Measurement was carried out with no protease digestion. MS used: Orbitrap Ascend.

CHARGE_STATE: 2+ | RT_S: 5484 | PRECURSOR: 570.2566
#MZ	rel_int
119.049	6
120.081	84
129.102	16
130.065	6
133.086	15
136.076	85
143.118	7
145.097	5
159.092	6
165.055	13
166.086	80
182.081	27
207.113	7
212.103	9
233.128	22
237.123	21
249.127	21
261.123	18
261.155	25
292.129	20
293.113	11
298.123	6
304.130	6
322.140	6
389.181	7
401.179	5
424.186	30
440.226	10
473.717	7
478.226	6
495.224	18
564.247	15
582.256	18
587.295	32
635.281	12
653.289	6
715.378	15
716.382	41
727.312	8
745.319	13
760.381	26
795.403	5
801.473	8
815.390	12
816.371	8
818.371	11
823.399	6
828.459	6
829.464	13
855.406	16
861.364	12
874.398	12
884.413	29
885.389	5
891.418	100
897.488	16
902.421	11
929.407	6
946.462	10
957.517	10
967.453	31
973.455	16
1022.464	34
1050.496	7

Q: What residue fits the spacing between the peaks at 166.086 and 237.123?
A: For a gap of 71.037, the match is alanine (A), with residue mass 71.037.

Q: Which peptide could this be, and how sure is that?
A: SAYPYYASAF
Confidence in the match: confident

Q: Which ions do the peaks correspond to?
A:
imm. F 120.081
imm. Y 136.076
y1 166.086
y2 237.123
b3-H2O 304.130
b3 322.140
b4-H2O 401.179
internal YPY 424.186
internal AYPY 495.224
b5-H2O 564.247
b5 582.256
internal PYYASA 653.289
b6-H2O 727.312
b6 745.319
y7 818.371

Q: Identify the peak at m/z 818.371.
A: The identity of the m/z 818.371 peak is y7: the last 7 residues (PYYASAF), charge 1+.

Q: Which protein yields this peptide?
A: Dolichyl-diphosphooligosaccharide--protein glycosyltransferase 48 kDa subunit (DDOST, P39656), residues 424 to 433.

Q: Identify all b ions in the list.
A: b3, b5 and b6.

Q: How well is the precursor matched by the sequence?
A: Calculated m/z 570.2558 implies an error of +1.3 ppm.